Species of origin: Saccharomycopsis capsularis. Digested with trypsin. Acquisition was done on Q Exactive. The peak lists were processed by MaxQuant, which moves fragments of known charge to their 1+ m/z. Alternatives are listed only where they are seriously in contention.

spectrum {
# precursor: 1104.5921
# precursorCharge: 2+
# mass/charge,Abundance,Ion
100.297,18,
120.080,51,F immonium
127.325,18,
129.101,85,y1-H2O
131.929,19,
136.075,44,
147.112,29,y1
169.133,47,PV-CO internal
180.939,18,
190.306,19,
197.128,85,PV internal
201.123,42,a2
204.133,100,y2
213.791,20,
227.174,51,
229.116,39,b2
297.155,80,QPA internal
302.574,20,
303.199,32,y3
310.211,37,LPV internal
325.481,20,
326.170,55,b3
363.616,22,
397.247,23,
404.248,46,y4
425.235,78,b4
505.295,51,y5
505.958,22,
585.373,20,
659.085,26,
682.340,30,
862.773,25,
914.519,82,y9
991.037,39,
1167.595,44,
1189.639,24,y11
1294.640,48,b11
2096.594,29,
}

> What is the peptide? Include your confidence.
  DLPVLGWTHFQPAQLTTVGK [almost certain, 99%]

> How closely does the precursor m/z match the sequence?
Theoretical m/z 1104.5942; mass error -1.9 ppm.